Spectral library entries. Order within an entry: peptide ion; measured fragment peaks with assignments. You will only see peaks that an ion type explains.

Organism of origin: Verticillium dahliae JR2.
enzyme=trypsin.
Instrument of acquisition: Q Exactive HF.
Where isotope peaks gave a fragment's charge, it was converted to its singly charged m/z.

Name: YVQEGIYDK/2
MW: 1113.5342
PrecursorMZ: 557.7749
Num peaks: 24
84.045 6 imm(E-H2O)
84.081 8 imm(K-NH3)
86.097 16 imm(L/I)
101.071 9 imm(Q)
102.055 1 imm(E)
129.102 16 y1-H2O
130.087 8 y1-NH3
136.076 100 imm(Y)
147.113 16 y1
230.114 1 int. QE-CO
235.144 88 a2
244.130 14 y2-H2O
258.109 3 int. QE
262.140 11 y2
263.138 13 b2
315.130 3 int. QEG
391.198 3 b3
425.204 24 y3
428.217 2 int. QEGI
595.309 14 y5
724.357 13 y6
834.398 14 y7-H2O
852.410 20 y7
951.472 7 y8
Conf.: very high

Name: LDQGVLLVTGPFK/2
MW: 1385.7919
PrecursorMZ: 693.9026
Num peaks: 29
101.071 22 imm(Q)
120.081 100 imm(F)
129.102 13 y1-H2O
130.087 3 y1-NH3
147.113 9 y1
186.088 8 int. QG
201.124 21 a2
229.118 22 b2
244.092 13 int. DQ
270.182 9 int. GVL
285.155 15 int. QGV
301.115 16 int. DQG
357.177 10 b3
391.236 20 y3
400.182 9 int. DQGV
414.196 12 b4
448.257 41 y4
485.271 9 a5
513.263 8 b5
549.305 59 y5
571.341 21 y11-NH3 2+
648.372 49 y6
761.457 56 y7
874.544 95 y8
973.618 18 y9
1030.634 51 y10
1141.663 9 y11-NH3
1158.697 5 y11
1273.721 5 y12
Conf.: very high